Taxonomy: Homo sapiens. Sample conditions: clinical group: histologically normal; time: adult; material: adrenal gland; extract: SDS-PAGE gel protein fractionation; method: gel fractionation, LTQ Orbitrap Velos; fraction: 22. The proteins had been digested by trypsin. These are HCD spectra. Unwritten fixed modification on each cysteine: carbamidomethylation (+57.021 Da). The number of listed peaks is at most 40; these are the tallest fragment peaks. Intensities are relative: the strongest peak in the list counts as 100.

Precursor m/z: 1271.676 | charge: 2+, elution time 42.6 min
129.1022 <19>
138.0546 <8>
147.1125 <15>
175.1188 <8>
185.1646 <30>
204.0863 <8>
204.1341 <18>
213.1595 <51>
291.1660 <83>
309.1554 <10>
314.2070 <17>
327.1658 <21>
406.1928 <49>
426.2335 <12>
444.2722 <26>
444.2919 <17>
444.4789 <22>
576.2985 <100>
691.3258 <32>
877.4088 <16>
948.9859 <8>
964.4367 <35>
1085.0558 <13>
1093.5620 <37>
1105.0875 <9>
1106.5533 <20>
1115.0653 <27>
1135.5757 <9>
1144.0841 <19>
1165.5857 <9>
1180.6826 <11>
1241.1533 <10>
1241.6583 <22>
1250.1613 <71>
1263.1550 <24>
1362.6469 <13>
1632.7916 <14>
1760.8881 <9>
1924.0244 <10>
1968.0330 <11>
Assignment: [Carbamyl]-VLTPTQVKNRPTSISWDGLDSGK (0.98)
Calculated mass: 2541.3187 Da
Matched intensity: 59%
Backbone bonds with an ion: 13 of 22
Neutral mass: 2541.337 Da
Peak identities: y1-H2O at 129.10; y1 at 147.11; y2 at 204.13; y3 at 291.17; internal PTQ-H2O at 309.16; internal PTQ at 327.17; y4 at 406.19; internal PTQV at 426.23; y6 at 576.30; y7 at 691.33; y8 at 877.41; y9 at 964.44; y20-NH3^2+ at 1085.06; y20^2+ at 1093.56; y21-NH3^2+ at 1135.58; y21^2+ at 1144.08; b10 at 1180.68; parent-NH3^2+ at 1263.16; y13 at 1362.65; y15 at 1632.79; y16 at 1760.89